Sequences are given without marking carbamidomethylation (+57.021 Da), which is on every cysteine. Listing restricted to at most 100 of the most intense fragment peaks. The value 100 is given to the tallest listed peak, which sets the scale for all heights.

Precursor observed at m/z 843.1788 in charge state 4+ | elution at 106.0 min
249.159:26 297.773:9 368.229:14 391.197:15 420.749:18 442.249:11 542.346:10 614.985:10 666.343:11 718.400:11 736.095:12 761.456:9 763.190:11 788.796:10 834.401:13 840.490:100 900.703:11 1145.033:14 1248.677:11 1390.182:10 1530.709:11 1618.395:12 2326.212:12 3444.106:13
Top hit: YINAVDGLSPNKEEHETYLDLQPTTGVPIR, probability 60%
Neutral mass: 3368.686 Da
Peak annotations:
y(8): 840.490
y(8)^2: 420.749
b(3): 391.197
b(15)^2: 834.401
b(20)^2: 1145.033
y(3)-17: 368.229
a(2): 249.159

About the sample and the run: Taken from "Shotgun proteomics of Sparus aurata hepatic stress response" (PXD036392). Source species: Sparus aurata. Liver proteins extracted in urea/thiourea/CHAPS, cleaned up, SP3 digestion with Trypsin/LysC; 500 ng peptides on nanoLC (50 cm C18 EASY-Spray) coupled to Q Exactive, positive-mode DDA top-10 HCD, label-free. The peptides result from digestion with trypsin. Spectra were acquired on Q Exactive.